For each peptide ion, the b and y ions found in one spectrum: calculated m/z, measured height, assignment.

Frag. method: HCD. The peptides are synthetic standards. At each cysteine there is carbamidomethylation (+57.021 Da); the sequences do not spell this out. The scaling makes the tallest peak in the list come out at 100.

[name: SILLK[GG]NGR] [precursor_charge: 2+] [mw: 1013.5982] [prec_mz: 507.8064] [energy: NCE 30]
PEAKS
175.119 ... 4 y1, 201.123 ... 52 b2, 232.140 ... 4 y2, 294.664 ... 2 y4(2+),
314.207 ... 28 b3, 346.183 ... 23 y3, 351.206 ... 12 y5(2+), 407.748 ... 43 y6(2+),
427.292 ... 3 b4, 464.290 ... 3 y7(2+), 588.321 ... 66 y4, 669.429 ... 1 b5,
701.405 ... 71 y5, 814.489 ... 100 y6

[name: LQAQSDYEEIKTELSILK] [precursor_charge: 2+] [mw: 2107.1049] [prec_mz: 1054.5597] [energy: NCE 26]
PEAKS
147.113 ... 9 y1, 242.150 ... 45 b2, 260.197 ... 20 y2, 313.187 ... 17 b3,
373.281 ... 10 y3, 441.246 ... 13 b4, 460.313 ... 17 y4, 528.278 ... 4 b5,
573.397 ... 14 y5, 643.305 ... 13 b6, 702.440 ... 11 y6, 733.411 ... 4 y12(2+),
803.487 ... 18 y7, 806.368 ... 5 b7, 824.907 ... 3 b14(2+), 834.441 ... 8 y14(2+),
868.423 ... 7 b15(2+), 898.470 ... 24 y15(2+), 924.965 ... 7 b16(2+), 931.582 ... 26 y8,
933.988 ... 100 y16(2+), 935.411 ... 5 b8, 981.507 ... 7 b17(2+), 998.018 ... 13 y17(2+),
1044.666 ... 17 y9, 1064.453 ... 13 b9, 1173.709 ... 15 y10, 1177.537 ... 17 b10,
1302.751 ... 15 y11, 1305.632 ... 4 b11, 1406.680 ... 4 b12, 1465.815 ... 24 y12,
1535.722 ... 5 b13, 1580.842 ... 12 y13, 1648.807 ... 6 b14, 1667.874 ... 32 y14,
1795.932 ... 6 y15, 1848.923 ... 5 b16, 1866.969 ... 19 y16, 1962.007 ... 3 b17

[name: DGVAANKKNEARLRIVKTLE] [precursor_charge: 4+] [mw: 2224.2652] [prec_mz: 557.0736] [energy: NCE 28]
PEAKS
148.060 ... 14 y1, 272.124 ... 14 b3, 400.259 ... 10 y10(3+), 604.699 ... 14 y15(3+),
628.378 ... 24 y16(3+), 652.057 ... 100 y17(3+), 685.080 ... 10 y18(3+), 693.411 ... 14 b19(3+)

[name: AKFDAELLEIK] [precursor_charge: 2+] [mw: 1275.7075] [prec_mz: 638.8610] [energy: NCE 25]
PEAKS
147.113 ... 7 y1, 200.139 ... 36 b2, 260.197 ... 17 y2, 347.208 ... 8 b3,
389.239 ... 5 y3, 462.235 ... 7 b4, 502.324 ... 5 y4, 533.272 ... 3 b5,
603.342 ... 17 y10(2+), 615.408 ... 5 y5, 662.314 ... 3 b6, 744.450 ... 7 y6,
775.398 ... 3 b7, 815.487 ... 12 y7, 888.483 ... 5 b8, 930.514 ... 27 y8,
1017.525 ... 18 b9, 1077.583 ... 100 y9, 1130.609 ... 6 b10

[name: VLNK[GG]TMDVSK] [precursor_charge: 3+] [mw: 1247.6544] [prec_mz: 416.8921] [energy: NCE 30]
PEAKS
147.113 ... 34 y1, 213.160 ... 39 b2, 234.145 ... 88 y2, 285.174 ... 2 b4(2+),
290.144 ... 2 y5(2+), 327.203 ... 6 b3, 333.213 ... 45 y3, 340.668 ... 1 y6(2+),
401.218 ... 2 b6(2+), 448.240 ... 65 y4, 461.737 ... 27 y7(2+), 518.758 ... 22 y8(2+),
569.341 ... 4 b4, 575.300 ... 10 y9(2+), 579.281 ... 64 y5, 670.388 ... 4 b5,
680.328 ... 100 y6, 916.456 ... 2 b7, 922.466 ... 16 y7, 1036.509 ... 4 y8